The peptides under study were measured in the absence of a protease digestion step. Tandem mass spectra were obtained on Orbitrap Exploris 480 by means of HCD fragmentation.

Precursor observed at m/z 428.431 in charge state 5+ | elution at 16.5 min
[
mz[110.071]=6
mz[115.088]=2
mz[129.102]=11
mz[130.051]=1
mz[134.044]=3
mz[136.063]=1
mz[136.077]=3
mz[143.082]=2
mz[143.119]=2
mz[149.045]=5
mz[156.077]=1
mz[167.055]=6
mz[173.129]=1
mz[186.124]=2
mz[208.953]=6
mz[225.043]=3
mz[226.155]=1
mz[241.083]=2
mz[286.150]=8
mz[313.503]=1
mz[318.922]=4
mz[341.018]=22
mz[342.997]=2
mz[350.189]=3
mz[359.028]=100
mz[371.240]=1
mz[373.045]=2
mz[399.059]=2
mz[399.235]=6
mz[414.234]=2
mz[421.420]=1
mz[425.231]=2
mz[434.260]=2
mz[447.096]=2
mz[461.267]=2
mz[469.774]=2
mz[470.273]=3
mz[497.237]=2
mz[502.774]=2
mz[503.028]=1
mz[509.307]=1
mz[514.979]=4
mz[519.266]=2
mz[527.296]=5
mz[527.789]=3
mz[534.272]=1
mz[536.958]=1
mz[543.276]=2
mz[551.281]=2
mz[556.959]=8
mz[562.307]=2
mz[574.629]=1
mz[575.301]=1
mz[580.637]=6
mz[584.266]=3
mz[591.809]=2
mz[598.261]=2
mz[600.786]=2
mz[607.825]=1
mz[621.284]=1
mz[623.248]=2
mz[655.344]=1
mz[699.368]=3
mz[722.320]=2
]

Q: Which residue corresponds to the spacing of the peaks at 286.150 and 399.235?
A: Here the gap is 113.085, a match for leucine or isoleucine (L/I) with its residue mass of 113.084.

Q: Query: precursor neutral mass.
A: Computed: 2137.119 Da. Method: (m/z − 1.00728) × 5.

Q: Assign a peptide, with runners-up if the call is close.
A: REIALRQADEEKHKRQM - secure, 99%

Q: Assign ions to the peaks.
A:
562.307 y4
699.368 y5
350.189 y5++
414.234 y6++
543.276 y8++
600.786 y9++
519.266 y12+++
556.959 y13+++
580.637 y14+++
286.150 b2
399.235 b3
470.273 b4
434.260 b7++
469.774 b8++
527.296 b9++
591.809 b10++
534.272 y8-H2O++
461.267 b8-NH3++
371.240 a3
110.071 immonium H

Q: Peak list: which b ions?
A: b2, b3, b4, b7, b8, b9 and b10.

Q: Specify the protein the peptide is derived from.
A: Exportin-1 (XPO1, O14980, Homo sapiens), residues 1038 to 1054.

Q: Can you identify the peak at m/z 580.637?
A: The m/z 580.637 peak is y14+++, meaning the last 14 residues (ALRQADEEKHKRQM), charge 3+.